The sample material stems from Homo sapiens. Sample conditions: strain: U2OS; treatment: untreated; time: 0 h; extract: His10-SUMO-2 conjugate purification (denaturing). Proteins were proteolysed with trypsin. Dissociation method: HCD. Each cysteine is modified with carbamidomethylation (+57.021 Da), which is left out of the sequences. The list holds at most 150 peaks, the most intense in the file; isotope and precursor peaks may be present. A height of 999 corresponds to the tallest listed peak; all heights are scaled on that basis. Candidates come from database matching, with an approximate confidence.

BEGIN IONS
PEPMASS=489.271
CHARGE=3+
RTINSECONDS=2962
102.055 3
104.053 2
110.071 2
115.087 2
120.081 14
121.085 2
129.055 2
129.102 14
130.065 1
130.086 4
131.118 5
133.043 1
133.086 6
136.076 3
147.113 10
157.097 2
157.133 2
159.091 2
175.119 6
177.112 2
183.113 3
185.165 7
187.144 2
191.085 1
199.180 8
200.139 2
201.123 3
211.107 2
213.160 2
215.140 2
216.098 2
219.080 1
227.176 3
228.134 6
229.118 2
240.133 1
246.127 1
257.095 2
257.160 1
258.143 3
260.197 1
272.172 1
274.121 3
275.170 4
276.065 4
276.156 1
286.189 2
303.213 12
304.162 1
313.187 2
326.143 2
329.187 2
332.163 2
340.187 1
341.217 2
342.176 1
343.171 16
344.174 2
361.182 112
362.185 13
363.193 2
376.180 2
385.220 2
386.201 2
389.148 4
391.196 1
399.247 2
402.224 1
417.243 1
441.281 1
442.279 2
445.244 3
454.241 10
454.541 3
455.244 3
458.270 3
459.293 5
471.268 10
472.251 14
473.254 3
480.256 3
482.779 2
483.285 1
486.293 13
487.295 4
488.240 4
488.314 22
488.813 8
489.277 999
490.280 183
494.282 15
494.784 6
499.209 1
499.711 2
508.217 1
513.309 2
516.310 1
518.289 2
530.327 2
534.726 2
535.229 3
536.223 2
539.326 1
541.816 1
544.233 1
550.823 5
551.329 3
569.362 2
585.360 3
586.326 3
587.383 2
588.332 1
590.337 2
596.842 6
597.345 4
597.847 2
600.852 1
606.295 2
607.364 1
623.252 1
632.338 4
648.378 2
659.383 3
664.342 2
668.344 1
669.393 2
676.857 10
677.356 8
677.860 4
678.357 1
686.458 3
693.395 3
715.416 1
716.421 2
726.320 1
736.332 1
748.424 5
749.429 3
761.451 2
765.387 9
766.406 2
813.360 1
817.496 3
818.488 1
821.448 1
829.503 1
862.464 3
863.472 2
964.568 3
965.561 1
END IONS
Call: LCDLFMVKPSKK 90%
Chemical formula: C66H112N16O17S2
Matched intensity: 6%
Cleavages seen: 9 of 11
Protein's organism: Homo sapiens
Interpreted peaks: 104.053 (M immonium); 120.081 (F immonium); 121.085 (F immonium iso1); 129.102 (y1-H2O+); 130.086 (y1-NH3+); 133.043 (C(cam) immonium); 147.113 (y1+); 246.127 (a2+); 274.121 (b2+); 389.148 (b3+); 441.281 (y4-H2O+); 459.293 (y4+); 482.779 (y8++); 530.327 (y9-H2O++); 539.326 (y9++); 587.383 (y5+); 588.332 (y10-NH3++); 596.842 (y10++); 597.345 (y10++ iso1); 597.847 (y10++ iso2); 668.344 (y11-NH3++); 676.857 (y11++); 677.356 (y11++ iso1); 677.860 (y11++ iso2); 678.357 (y11++ iso3); 686.458 (y6+); 817.496 (y7+); 964.568 (y8+)